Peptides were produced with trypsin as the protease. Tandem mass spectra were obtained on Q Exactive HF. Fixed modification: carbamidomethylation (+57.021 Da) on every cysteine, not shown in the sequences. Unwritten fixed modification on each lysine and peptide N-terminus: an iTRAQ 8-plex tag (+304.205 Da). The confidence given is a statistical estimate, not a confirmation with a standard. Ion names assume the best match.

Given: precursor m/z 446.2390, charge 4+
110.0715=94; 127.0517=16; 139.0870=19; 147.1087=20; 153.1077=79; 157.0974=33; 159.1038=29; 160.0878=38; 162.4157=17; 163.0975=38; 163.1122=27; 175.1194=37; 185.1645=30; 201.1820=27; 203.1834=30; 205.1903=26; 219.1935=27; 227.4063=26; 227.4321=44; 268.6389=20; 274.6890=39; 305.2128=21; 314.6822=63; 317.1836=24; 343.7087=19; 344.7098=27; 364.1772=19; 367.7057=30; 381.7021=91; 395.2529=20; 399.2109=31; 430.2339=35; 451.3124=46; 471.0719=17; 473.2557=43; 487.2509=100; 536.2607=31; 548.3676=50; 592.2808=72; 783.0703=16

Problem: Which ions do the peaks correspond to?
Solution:
451.3124 → y(1)
548.3676 → y(2)
274.6890 → y(2)^2+
317.1836 → b(3)^2+
381.7021 → b(4)^2+
430.2339 → b(5)^2+
487.2509 → b(6)^2+
305.2128 → cleaved tag

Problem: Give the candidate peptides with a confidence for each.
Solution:
1) GRDEPNM(ox)NPK (near certain, 99%)

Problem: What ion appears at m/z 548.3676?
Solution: That's y(2) at m/z 548.3676, in other words the last 2 residues (PK), charge 1+.

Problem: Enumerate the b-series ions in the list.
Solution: b3, b4, b5 and b6.

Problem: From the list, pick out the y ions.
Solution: y1 and y2.